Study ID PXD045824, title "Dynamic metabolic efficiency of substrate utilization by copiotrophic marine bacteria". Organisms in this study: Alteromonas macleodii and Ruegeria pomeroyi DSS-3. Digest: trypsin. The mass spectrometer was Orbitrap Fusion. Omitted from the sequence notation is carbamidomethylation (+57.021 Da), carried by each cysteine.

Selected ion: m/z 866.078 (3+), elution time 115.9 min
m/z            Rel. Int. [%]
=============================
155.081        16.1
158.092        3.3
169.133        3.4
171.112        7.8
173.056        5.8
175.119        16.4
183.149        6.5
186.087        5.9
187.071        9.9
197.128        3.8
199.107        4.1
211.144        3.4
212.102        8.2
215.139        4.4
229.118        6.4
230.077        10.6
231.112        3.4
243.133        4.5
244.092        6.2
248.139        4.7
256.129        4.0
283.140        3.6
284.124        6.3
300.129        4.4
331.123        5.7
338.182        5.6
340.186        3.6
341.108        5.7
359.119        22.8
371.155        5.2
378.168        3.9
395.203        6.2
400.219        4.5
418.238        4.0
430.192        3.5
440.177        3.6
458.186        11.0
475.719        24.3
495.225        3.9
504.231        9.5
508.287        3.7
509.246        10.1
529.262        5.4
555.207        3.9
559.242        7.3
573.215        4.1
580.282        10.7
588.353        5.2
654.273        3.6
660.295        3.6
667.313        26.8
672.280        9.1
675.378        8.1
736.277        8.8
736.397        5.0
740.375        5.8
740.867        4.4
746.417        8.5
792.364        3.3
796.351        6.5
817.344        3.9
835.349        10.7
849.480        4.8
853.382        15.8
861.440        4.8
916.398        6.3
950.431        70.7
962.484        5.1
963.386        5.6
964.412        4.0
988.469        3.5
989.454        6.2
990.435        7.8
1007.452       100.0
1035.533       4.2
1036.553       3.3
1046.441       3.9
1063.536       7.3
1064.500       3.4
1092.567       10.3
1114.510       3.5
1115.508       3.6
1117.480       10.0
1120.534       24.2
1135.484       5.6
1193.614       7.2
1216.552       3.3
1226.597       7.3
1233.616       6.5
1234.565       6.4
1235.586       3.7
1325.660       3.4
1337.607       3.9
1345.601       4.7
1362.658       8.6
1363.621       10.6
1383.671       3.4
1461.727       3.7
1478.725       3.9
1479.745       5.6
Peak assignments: 155.081 [int. GP], 158.092 [y1-NH3], 171.112 [int. AV], 173.056 [b2], 175.119 [y1], 187.071 [int. GE], 212.102 [int. GPG], 215.139 [int. EL-CO], 229.118 [int. EV], 230.077 [b3], 243.133 [int. EL], 244.092 [int. GGE], 284.124 [int. PGE], 331.123 [a4], 338.182 [y2], 341.108 [b4-H2O], 359.119 [b4], 371.155 [int. PGES], 378.168 [int. VDY], 430.192 [a5], 440.177 [b5-H2O], 458.186 [b5], 475.719 [y9++], 495.225 [y10-H2O++], 504.231 [y10++], 509.246 [y4], 555.207 [b6-H2O], 573.215 [b6], 580.282 [y5], 667.313 [y6], 736.277 [b7], 796.351 [y7], 817.344 [b8-H2O], 835.349 [b8], 853.382 [y8], 950.431 [y9], 990.435 [y10-NH3], 1007.452 [y10], 1046.441 [b11-H2O], 1117.480 [b12-H2O], 1120.534 [y11], 1135.484 [b12], 1216.552 [b13-H2O], 1233.616 [y12], 1234.565 [b13], 1345.601 [b14-H2O], 1362.658 [y13], 1461.727 [y14]
Best candidate: DGGEVDYVGATAVELIGPGESAGNYR (firm, 99%)
Modifications: none | Formula: C111H170N30O42 | Monoisotopic mass: 2595.2089 Da | Cleavages seen: 20 of 25 | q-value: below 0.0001 | Neutral mass: 2595.212 Da
Further peaks fit a co-eluting peptide: TPGTDAEPFPTPGMTGGEIEVLGYR/3 at m/z 864.75, with 199.107 [b2], 256.129 [b3], 395.203 [y3], 508.287 [y4], 672.280 [b7], 736.397 [y6], 849.480 [y7], 916.398 [b9], 1092.567 [y10], 1114.510 [b11], 1193.614 [y11], 1478.725 [y14]